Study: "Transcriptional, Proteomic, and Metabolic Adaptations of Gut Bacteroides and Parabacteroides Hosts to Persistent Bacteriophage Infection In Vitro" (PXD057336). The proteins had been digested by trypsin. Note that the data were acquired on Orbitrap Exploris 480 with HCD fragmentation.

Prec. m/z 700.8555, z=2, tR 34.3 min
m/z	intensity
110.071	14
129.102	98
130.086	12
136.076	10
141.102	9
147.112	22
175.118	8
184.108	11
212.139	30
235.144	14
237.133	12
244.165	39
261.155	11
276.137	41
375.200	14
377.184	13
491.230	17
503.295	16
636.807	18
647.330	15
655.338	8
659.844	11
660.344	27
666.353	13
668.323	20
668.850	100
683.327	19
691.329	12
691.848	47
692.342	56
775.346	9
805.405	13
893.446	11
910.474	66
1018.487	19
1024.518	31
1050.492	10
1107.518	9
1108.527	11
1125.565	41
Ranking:
- M(ox)KTNPFYKNNK (prob. 0.99)
Molecular formula: C62H97N17O18S | Calculated mass: 1399.6918 Da | Intensity explained: 68% | Backbone bonds with an ion: 8 of 10 | Organism: Bacteroides intestinalis | Measured neutral mass: 1399.696 Da
Labelled peaks: 147.112 (y1), 261.155 (y2), 375.200 (y3), 503.295 (y4), 666.353 (y5), 910.474 (y7), 1024.518 (y8), 1125.565 (y9), 276.137 (b2), 377.184 (b3), 491.230 (b4), 129.102 (y1-H2O), 130.086 (y1-NH3), 893.446 (y7-NH3), 212.139 (b2-CH4SO), 668.850 (prec-CH4SO^2+), 691.848 (prec-H2O^2+), 692.342 (prec-NH3^2+), 136.076 (immonium Y)